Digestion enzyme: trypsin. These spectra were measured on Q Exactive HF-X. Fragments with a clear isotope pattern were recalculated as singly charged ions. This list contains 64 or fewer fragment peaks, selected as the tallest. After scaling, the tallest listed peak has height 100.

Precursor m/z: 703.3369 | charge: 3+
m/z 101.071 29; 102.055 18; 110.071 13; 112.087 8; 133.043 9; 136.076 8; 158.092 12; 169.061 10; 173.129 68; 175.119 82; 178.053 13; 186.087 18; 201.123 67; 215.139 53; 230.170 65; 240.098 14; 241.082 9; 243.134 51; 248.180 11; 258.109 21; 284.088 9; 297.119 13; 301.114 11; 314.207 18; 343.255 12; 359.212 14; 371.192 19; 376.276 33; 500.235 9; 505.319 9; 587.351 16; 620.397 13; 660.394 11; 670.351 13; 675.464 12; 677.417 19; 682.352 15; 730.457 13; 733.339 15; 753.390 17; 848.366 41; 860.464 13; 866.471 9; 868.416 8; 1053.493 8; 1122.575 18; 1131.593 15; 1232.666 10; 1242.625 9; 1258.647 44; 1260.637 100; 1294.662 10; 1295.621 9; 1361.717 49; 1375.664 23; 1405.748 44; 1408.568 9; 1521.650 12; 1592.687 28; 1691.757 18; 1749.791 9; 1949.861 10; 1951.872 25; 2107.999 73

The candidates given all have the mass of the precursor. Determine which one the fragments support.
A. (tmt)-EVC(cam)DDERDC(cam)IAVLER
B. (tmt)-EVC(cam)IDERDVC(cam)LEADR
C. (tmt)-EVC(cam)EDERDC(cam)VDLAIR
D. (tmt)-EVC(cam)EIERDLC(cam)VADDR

(tmt)-EVC(cam)DDERDC(cam)IAVLER, listed as A. How many b and y ions does each candidate match? 14 for A, 3 for B, 5 for C and 3 for D.

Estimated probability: 0.99
Peaks accounted for: 1260.637 = y10+, 175.119 = y1+, 2107.999 = prec+, 230.170 = whole tag, 848.366 = b5+, 1592.687 = b11+, 1375.664 = y11+, 102.055 = imm(E), 1691.757 = b12+, 587.351 = y5+, 1131.593 = y9+, 733.339 = b4+, 359.212 = b1+, 860.464 = y7+, 158.092 = y1-NH3+, 1521.650 = b10+, 1749.791 = y14+, 133.043 = imm(C(cam)), 1408.568 = b9+, 1242.625 = y10-H2O+, 112.087 = imm(R-NH3)